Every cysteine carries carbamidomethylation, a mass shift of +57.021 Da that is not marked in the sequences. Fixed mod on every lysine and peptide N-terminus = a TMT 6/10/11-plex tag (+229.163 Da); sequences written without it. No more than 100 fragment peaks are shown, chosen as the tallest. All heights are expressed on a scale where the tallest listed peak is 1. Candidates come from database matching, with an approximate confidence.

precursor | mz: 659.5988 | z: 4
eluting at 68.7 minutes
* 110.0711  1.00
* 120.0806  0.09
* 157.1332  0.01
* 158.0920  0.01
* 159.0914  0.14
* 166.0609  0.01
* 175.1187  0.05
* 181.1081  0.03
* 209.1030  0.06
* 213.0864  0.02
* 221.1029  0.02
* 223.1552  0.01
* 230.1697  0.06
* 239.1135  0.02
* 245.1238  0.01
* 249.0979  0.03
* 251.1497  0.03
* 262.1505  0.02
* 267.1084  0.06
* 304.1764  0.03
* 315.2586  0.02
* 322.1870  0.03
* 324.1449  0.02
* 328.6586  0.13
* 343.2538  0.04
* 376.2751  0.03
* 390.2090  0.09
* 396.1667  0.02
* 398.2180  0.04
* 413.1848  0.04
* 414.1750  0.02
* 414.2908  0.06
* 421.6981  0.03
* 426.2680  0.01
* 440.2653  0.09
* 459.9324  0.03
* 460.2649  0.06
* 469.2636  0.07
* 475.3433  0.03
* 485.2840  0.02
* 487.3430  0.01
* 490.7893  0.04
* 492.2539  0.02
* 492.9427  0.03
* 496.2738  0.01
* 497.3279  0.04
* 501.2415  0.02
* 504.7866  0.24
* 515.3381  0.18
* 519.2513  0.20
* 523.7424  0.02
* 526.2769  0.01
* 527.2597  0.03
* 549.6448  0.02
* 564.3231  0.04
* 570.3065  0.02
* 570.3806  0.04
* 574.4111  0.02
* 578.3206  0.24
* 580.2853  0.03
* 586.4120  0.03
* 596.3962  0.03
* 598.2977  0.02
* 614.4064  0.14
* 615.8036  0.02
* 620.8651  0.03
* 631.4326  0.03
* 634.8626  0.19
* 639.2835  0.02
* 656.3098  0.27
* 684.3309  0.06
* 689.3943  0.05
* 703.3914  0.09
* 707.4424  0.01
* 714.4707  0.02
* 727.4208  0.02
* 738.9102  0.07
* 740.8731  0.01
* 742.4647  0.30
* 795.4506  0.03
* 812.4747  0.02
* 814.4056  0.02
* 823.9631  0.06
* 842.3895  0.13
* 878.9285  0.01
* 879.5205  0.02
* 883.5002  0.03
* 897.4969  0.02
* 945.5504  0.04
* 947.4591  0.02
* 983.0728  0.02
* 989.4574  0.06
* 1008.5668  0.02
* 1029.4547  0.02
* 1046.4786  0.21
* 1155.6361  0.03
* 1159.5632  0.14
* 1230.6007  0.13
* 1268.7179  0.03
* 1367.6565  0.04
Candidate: IATVQHEFLHALGFWHEQSR 0.99
Chemical formula: C119[13C]4H180N33[15N]O31
Monoisotopic mass: 2634.3658 Da
Backbone bonds with an ion: 19 of 19
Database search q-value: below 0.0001
Observed mass: 2634.366 Da
Residues whose order the peaks leave open: none
Peak identities: y1 = 175.12, y2 = 262.15, y3 = 390.21, y4 = 519.25, y5 = 656.31, y5²⁺ = 328.66, y6 = 842.39, y6²⁺ = 421.70, y7 = 989.46, y8 = 1046.48, y8²⁺ = 523.74, y9 = 1159.56, y9²⁺ = 580.29, y10 = 1230.60, y10²⁺ = 615.80, y11 = 1367.66, y11²⁺ = 684.33, y12²⁺ = 740.87, y13²⁺ = 814.41, y14²⁺ = 878.93, y15²⁺ = 947.46, b1 = 343.25, b2 = 414.29, b3 = 515.34, b4 = 614.41, b5 = 742.46, b6 = 879.52, b6²⁺ = 440.27, b7 = 1008.57, b7²⁺ = 504.79, b8 = 1155.64, b8²⁺ = 578.32, b9 = 1268.72, b9²⁺ = 634.86, b10²⁺ = 703.39, b10³⁺ = 469.26, b11²⁺ = 738.91, b11³⁺ = 492.94, b12²⁺ = 795.45, b13²⁺ = 823.96, b13³⁺ = 549.64, b14²⁺ = 897.50, y1-NH3 = 158.09, y2-NH3 = 245.12, y4-H2O = 501.24, y5-NH3 = 639.28, y6-NH3²⁺ = 413.18, y8-NH3 = 1029.45, b3-H2O = 497.33, b4-H2O = 596.40, b7-NH3²⁺ = 496.27, a1 = 315.26, a3 = 487.34, a4 = 586.41, a5 = 714.47, int. HA-CO = 181.11, int. HA = 209.10, int. LH-CO = 223.16, int. HE-CO = 239.11, int. HE-H2O = 249.10, int. LH = 251.15, int. HE = 267.11, int. LHA = 322.19, int. WH = 324.14, int. HEF-H2O = 396.17, int. FLH = 398.22, int. HEF = 414.18, int. HEFL = 527.26, imm(H) = 110.07, imm(F) = 120.08, imm(W) = 159.09, cleaved tag = 230.17

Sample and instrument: Species sampled: Mus musculus. Sample details: strain: C57BL/6N; sex: male and female mixed in TMT set. Peptides were produced with trypsin as the protease. Mass spectrometer: Orbitrap Exploris 240. Fragmentation method: HCD.